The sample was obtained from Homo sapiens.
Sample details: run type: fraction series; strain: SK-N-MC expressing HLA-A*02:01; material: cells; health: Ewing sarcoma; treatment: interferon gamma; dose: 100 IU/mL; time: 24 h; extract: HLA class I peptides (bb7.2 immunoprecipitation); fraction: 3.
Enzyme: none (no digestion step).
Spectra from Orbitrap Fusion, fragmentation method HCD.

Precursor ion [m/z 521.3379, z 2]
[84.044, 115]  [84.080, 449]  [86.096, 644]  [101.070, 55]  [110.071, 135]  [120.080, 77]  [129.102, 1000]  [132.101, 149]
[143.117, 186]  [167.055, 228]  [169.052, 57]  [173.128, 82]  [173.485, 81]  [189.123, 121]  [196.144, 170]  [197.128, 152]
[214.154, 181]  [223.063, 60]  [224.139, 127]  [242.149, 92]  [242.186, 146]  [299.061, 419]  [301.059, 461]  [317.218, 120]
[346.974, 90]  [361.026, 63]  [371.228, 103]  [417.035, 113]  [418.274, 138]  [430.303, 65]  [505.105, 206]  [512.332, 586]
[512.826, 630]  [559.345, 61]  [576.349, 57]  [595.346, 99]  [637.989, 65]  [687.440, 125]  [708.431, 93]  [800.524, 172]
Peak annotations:
| m/z | ion |
|---|---|
| 84.04 | imm(E-H2O) |
| 84.08 | imm(K-NH3) |
| 86.10 | imm(L/I) |
| 101.07 | a1 |
| 132.10 | y1 |
| 189.12 | y2 |
| 214.15 | a2 |
| 224.14 | b2-H2O |
| 242.15 | b2 |
| 242.19 | internal LK |
| 317.22 | y3 |
| 371.23 | internal LKE |
| 418.27 | b7-H2O^2 |
| 430.30 | y4 |
| 512.33 | precursor-H2O^2 |
| 512.83 | precursor-NH3^2 |
| 559.35 | y5 |
| 595.35 | b5-NH3 |
| 687.44 | y6 |
| 708.43 | b6-NH3 |
| 800.52 | y7 |
Best hit: QLLKELKGL
Estimated probability: 0.99
Other possibilities: none
Modified residues: none
Calculated monoisotopic mass: 1040.6594 Da
Intensity explained: 54%
Bond coverage: 7 of 8
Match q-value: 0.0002
Source protein: Signal transducer and activator of transcription 2 (STAT2, P52630)
Neutral mass: 1040.661 Da